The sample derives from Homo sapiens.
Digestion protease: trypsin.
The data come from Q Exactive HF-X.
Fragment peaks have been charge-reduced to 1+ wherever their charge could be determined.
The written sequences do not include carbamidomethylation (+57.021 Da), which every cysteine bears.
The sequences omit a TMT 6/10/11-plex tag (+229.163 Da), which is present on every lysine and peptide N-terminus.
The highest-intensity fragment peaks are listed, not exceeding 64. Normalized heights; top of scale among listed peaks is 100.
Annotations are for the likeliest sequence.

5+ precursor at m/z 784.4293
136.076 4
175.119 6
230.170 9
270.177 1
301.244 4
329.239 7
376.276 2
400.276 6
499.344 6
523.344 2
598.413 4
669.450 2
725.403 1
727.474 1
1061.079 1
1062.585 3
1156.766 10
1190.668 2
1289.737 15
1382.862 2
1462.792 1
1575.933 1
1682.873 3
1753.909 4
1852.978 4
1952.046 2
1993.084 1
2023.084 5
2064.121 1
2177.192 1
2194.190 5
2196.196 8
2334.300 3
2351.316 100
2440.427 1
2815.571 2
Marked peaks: Imm-Y = 136.076, intact tag = 230.170, y1 = 376.276, y2 = 523.344, y4 = 725.403, b4 = 1156.766, b6 = 1382.862, b13 = 2440.427, b16 = 2815.571
Potential peptides:
1. KPKDPEPPEKEFTPYDYSQSDFK (confidence 0.90)
Modifications: only the fixed ones | Elemental formula: C167[13C]20H282N33[15N]5O52 | Error: -0.3 ppm | Share of listed intensity explained: 15% | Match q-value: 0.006 | Species: Homo sapiens